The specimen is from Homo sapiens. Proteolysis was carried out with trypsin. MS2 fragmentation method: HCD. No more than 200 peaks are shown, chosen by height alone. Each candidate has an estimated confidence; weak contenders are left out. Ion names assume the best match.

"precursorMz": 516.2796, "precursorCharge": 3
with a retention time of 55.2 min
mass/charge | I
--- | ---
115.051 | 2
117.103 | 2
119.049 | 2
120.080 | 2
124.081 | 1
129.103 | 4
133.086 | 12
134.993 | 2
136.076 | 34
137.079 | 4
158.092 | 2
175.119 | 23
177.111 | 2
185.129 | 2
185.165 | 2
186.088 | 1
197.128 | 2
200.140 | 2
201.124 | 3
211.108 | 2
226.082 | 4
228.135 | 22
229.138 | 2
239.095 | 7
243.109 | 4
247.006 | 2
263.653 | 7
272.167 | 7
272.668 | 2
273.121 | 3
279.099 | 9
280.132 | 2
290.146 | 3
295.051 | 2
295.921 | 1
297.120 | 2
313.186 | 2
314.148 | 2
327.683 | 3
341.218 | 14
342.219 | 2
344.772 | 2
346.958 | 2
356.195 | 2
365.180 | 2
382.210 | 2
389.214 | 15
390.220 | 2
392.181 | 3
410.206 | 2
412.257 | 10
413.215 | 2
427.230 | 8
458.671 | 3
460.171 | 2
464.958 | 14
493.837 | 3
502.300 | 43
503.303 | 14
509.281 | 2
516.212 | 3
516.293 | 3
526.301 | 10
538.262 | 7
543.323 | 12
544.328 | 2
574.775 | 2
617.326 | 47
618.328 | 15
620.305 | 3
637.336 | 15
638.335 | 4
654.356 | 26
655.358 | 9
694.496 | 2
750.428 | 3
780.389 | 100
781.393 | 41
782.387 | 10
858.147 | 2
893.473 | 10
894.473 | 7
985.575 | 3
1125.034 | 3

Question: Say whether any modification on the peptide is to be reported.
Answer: Negative.

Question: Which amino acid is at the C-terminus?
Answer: It is arginine (R).

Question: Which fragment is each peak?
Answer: 175.119 y1 +R; 290.146 y2 +D; 389.214 y3 +V; 502.300 y4 +L; 617.326 y5 +D; 780.389 y6 +Y; 893.473 y7 +I; 228.135 b2 +VQ; 341.218 b3 +L; 412.257 b4 +A; 526.301 b5 +N; 654.356 b6 +Q; 158.092 y1-NH3; 273.121 y2-NH3; 211.108 b2-NH3; 637.336 b6-NH3; 200.140 a2; 185.129 int. LA; 186.088 int. AN; 243.109 int. NQ; 279.099 int. YD; 313.186 int. QLA; 314.148 int. ANQ; 356.195 int. NQI; 392.181 int. IYD; 427.230 int. QLAN; 136.076 imm(Y); 137.079 imm(Y) M+1; 229.138 b2 M+1; 342.219 b3 M+1; 390.220 y3 M+1; 503.303 y4 M+1; 618.328 y5 M+1; 638.335 b6-NH3 M+1; 655.358 b6 M+1; 781.393 y6 M+1; 894.473 y7 M+1

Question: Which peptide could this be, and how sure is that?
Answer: VQLANQIYDLVDR - 99%

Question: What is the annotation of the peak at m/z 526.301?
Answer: The m/z 526.301 peak is b5, meaning the first 5 residues (VQLAN), charge 1+.

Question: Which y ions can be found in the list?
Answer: y1, y2, y3, y4, y5, y6 and y7.

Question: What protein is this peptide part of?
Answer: Inhibitor of growth protein 3 (ING3, Q9NXR8), residues 80 to 92.